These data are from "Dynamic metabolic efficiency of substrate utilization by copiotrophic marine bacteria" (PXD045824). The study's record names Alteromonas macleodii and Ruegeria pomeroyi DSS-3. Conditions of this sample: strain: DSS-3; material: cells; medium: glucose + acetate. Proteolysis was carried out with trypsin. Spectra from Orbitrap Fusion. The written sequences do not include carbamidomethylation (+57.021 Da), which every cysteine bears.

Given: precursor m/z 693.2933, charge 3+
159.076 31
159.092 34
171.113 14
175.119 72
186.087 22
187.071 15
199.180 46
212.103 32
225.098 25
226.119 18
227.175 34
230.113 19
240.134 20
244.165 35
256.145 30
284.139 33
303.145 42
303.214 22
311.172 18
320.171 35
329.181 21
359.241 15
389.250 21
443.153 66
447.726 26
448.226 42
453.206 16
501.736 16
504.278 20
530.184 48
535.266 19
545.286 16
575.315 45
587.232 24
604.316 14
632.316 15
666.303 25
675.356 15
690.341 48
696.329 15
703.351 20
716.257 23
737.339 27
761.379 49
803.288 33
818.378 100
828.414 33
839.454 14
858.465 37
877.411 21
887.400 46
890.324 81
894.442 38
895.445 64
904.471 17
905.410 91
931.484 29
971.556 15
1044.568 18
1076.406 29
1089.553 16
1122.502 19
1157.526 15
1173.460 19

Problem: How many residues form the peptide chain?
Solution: The peptide has 18 residues.

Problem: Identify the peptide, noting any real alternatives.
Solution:
  YRPQSADSPWSSWSHGDD, probability 0.99

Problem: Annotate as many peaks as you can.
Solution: 159.09 = Imm-W | 303.15 = b2-NH3 | 320.17 = b2 | 443.15 = y4 | 453.21 = b8++ | 501.74 = b9++ | 530.18 = y5 | 545.29 = b4 | 587.23 = y10++ | 604.32 = a5 | 632.32 = b5 | 675.36 = a6 | 703.35 = b6 | 716.26 = y6 | 803.29 = y7 | 818.38 = b7 | 877.41 = a8 | 887.40 = b8-H2O | 890.32 = y8 | 905.41 = b8 | 1076.41 = y9 | 1173.46 = y10
Probable co-eluting peptide: GTVAMNPNGIAADQAMCVTR/3 at m/z 692.99, with 159.08 = b2 | 175.12 = y1 | 329.18 = b4 | 535.27 = y4 | 666.30 = y5 | 737.34 = y6 | 1122.50 = y10